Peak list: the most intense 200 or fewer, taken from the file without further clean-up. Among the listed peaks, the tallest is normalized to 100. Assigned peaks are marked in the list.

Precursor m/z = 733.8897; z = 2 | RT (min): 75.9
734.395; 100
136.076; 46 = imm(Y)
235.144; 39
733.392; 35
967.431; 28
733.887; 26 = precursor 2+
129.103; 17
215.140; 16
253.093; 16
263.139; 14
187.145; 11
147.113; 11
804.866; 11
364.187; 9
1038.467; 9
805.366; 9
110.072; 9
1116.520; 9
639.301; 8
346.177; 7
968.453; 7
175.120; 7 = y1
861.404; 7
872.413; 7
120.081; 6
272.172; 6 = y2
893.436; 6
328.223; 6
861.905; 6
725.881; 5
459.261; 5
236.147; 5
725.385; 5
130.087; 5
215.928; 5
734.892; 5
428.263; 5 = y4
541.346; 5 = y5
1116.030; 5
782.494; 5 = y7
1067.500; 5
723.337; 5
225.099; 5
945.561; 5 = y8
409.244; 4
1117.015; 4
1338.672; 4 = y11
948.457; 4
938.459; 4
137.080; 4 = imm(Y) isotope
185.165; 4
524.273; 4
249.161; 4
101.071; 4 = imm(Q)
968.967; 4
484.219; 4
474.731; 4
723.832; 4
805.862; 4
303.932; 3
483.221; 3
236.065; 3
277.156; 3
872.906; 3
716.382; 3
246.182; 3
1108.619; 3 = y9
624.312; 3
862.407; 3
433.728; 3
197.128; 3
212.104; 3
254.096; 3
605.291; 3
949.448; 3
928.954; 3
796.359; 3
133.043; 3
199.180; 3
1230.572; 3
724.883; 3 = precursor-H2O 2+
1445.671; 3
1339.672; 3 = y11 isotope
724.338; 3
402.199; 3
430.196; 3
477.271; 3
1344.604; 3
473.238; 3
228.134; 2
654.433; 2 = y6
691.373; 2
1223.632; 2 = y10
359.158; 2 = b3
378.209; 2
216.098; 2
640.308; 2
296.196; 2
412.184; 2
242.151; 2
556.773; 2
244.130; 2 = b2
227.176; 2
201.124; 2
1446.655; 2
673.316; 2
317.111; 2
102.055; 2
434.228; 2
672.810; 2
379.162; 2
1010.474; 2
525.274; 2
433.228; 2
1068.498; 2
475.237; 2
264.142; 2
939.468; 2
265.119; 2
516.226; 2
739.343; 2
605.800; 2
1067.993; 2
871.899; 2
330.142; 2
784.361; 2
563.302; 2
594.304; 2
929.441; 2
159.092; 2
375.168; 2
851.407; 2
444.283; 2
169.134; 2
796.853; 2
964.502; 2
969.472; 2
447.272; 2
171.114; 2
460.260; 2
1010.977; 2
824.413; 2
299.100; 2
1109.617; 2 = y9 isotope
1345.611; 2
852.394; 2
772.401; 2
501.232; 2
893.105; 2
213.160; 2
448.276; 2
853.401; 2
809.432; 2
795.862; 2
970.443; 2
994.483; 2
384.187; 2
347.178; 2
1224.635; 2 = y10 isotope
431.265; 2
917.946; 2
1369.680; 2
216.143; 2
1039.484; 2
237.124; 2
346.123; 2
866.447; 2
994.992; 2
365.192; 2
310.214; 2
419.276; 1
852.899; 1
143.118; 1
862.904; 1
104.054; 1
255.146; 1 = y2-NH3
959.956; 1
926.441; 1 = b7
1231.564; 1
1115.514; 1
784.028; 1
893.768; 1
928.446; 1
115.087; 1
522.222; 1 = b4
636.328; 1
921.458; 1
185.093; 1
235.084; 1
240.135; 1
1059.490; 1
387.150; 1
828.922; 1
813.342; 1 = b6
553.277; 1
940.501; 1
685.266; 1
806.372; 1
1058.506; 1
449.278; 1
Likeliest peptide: KDDYYQILGVPR [confident, 99%]
Mods: none; Matched intensity: 16%; Protein: DnaJ homolog subfamily A member 3, mitochondrial (Dnaja3, Q99M87); Taxon: Mus musculus; Neutral mass: 1465.765 Da; Order taken from the database: G9-V10

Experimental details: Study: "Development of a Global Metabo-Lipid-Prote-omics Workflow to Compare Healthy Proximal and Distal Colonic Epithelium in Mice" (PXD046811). Species of origin: Mus musculus. Recorded for this sample: genotype: wild type; health: healthy. The proteins were cleaved with trypsin. Acquisition details: instrument Q Exactive HF-X, fragmentation HCD.